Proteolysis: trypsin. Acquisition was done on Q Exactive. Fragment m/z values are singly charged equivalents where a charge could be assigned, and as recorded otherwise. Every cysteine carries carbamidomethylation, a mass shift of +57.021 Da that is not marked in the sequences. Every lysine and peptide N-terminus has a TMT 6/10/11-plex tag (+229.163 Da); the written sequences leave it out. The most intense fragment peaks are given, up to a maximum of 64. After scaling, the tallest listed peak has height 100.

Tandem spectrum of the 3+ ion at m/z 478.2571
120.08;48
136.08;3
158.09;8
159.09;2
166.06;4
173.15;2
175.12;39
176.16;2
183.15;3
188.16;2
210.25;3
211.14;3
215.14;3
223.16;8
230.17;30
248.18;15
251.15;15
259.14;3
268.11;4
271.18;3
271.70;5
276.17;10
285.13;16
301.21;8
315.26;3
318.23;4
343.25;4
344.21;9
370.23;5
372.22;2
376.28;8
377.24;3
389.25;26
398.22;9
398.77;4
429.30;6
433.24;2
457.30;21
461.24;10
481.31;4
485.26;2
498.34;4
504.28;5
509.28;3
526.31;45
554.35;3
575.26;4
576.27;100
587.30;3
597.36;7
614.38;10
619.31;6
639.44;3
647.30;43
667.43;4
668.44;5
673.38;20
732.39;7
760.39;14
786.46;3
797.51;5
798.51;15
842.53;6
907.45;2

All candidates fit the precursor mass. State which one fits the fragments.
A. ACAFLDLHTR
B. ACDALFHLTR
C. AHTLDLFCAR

It's B: ACDALFHLTR.

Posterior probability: 0.99
Peak assignments:
* 120.08 = immonium F
* 158.09 = y1-NH3
* 175.12 = y1
* 215.14 = internal-LT
* 223.16 = internal-HL-CO
* 230.17 = whole tag
* 251.15 = internal-HL
* 259.14 = y2-NH3
* 276.17 = y2
* 285.13 = internal-FH
* 301.21 = b1
* 372.22 = y3-NH3
* 389.25 = y3
* 398.22 = internal-LFH
* 433.24 = a2
* 461.24 = b2
* 509.28 = y4-NH3
* 526.31 = y4
* 576.27 = b3
* 619.31 = a4
* 647.30 = b4
* 673.38 = y5
* 732.39 = a5
* 760.39 = b5
* 786.46 = y6
* 907.45 = b6